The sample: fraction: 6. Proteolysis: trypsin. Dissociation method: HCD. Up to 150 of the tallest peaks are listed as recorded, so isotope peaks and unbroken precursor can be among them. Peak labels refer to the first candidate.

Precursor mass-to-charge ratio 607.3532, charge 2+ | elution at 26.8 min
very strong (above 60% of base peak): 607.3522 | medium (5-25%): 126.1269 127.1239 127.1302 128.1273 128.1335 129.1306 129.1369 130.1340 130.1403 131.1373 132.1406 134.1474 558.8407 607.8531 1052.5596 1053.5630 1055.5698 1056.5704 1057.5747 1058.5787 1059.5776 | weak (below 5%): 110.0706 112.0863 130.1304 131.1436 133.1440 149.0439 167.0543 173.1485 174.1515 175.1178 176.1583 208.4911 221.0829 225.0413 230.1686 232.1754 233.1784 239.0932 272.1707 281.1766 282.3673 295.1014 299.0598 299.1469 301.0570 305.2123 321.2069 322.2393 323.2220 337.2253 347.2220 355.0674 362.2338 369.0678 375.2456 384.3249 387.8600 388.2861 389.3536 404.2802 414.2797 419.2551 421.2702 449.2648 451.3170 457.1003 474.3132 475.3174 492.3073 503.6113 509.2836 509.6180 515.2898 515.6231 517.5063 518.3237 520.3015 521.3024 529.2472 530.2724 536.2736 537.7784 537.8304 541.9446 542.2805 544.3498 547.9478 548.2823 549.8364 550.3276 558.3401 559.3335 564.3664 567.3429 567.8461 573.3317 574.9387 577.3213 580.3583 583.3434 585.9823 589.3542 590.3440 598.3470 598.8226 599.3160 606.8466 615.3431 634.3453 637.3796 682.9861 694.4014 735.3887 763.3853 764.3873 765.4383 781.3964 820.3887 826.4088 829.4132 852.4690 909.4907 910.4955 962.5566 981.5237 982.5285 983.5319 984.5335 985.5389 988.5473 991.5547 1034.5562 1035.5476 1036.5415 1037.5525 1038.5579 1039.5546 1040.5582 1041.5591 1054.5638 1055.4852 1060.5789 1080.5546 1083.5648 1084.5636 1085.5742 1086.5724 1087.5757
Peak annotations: 126.1269: reporter; 127.1239: reporter; 127.1302: reporter; 128.1273: reporter; 128.1335: reporter; 129.1306: reporter; 129.1369: reporter; 130.1304: reporter; 130.1340: reporter; 130.1403: reporter; 131.1373: reporter; 131.1436: reporter; 132.1406: reporter; 133.1440: reporter; 134.1474: reporter; 305.2123: cleaved tag; 362.2338: b1; 421.2702: a2; 449.2648: b2; 451.3170: y1; 492.3073: a3; 520.3015: b3; 521.3024: b3 13C; 577.3213: b4; 580.3583: y2; 598.3470: precursor-H2O++; 607.3522: precursor++; 607.8531: precursor++ 13C; 634.3453: b5; 637.3796: y3; 694.4014: y4; 735.3887: a6; 763.3853: b6; 764.3873: b6 13C; 765.4383: y5; 852.4690: y6
Leading candidate: [TMTpro]-GSAGGEK[TMTpro] - 80%
Observed mass: 1212.692 Da